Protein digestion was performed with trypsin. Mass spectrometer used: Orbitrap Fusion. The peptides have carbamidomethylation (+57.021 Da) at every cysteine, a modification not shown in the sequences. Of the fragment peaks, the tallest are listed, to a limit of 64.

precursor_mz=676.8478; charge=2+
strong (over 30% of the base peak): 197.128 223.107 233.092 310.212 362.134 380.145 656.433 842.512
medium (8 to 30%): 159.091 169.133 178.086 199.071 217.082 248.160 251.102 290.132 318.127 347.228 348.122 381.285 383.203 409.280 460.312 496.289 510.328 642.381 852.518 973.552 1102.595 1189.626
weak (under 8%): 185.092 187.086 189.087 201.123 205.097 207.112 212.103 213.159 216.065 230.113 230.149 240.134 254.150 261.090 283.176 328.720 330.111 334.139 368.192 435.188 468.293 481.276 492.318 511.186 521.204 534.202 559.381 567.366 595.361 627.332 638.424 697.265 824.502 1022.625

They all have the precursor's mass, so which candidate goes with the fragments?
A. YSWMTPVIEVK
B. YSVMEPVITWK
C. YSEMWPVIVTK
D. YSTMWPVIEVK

The answer is C, YSEMWPVIVTK. b and y ions matched in the spectrum: 3 for A, 3 for B, 14 for C and 3 for D.

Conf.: 99%
Explained peaks:
* 656.433 = y6
* 233.092 = b2-H2O
* 310.212 = PVI internal
* 362.134 = b3-H2O
* 842.512 = y7
* 223.107 = a2
* 197.128 = PV internal
* 380.145 = b3
* 159.091 = imm W
* 347.228 = y3
* 251.102 = b2
* 409.280 = PVIV internal
* 460.312 = y4
* 248.160 = y2
* 217.082 = SE internal
* 169.133 = PV-CO internal
* 973.552 = y8
* 348.122 = SEM internal
* 318.127 = MW internal
* 1189.626 = y10
* 1102.595 = y9
* 199.071 = SE-H2O internal
* 496.289 = WPVI internal
* 510.328 = PVIVT internal
* 290.132 = MW-CO internal
* 261.090 = EM internal
* 201.123 = VT internal
* 511.186 = b4
* 559.381 = y5
* 697.265 = b5
* 534.202 = SEMW internal
* 230.149 = y2-H2O
* 189.087 = SE-CO internal
* 638.424 = y6-H2O
* 328.720 = y6++
* 213.159 = VI internal
* 824.502 = y7-H2O
* 330.111 = SEM-H2O internal